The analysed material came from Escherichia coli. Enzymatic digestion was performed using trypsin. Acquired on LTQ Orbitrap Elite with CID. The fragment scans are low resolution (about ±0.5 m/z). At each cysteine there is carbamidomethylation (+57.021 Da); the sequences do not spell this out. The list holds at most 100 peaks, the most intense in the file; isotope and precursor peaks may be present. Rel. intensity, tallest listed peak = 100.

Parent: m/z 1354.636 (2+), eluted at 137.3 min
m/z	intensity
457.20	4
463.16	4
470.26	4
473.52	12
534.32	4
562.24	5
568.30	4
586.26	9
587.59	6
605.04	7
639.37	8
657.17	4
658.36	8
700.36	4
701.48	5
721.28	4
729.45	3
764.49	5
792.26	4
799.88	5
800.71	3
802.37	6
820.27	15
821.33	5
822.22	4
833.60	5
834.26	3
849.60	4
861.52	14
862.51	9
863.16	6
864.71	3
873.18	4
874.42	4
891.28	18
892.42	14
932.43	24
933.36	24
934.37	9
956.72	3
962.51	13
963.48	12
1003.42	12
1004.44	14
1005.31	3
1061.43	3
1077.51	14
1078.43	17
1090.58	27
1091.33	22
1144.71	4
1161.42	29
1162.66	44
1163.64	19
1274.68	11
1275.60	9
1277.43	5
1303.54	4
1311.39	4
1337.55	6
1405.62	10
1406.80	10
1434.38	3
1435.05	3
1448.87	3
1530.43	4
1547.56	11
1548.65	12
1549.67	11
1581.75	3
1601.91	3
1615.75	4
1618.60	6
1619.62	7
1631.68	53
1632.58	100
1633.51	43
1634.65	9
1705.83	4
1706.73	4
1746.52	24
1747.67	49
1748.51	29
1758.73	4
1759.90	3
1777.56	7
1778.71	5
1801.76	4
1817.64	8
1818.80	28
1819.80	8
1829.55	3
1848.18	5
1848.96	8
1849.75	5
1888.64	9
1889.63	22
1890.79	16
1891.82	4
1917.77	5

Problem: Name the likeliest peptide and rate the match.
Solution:
  EVVEEAYAADPEMIASAACDIQAVR	99%

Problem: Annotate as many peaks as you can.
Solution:
m/z 457.20: b4
m/z 586.26: y5 or b5
m/z 639.37: b6-18
m/z 657.17: b6
m/z 701.48: y6
m/z 792.26: a7
m/z 802.37: b7-18
m/z 820.27: b7
m/z 821.33: b7 iso1
m/z 861.52: y7
m/z 862.51: y7 iso1
m/z 873.18: b8-18
m/z 891.28: b8
m/z 932.43: y8
m/z 962.51: b9
m/z 1003.42: y9
m/z 1077.51: b10
m/z 1090.58: y10
m/z 1161.42: y11
m/z 1274.68: y12
m/z 1275.60: y12 iso1
m/z 1303.54: b12
m/z 1405.62: y13
m/z 1406.80: y13 iso1
m/z 1434.38: b13
m/z 1547.56: b14
m/z 1548.65: b14 iso1
m/z 1618.60: b15
m/z 1631.68: y15
m/z 1705.83: b16
m/z 1706.73: b16 iso1
m/z 1746.52: y16
m/z 1758.73: b17-18
m/z 1759.90: b17-18 iso1
m/z 1817.64: y17
m/z 1888.64: y18

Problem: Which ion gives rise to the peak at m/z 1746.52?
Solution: Peak at m/z 1746.52, assigned y16: the last 16 residues (DPEMIASAACDIQAVR), charge 1+.

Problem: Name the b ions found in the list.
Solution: b4, b6, b7, b8, b9, b10, b12, b13, b14, b15 and b16.

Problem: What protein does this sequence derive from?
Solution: Serine acetyltransferase (cysE, P0A9D6), residues 65 to 89.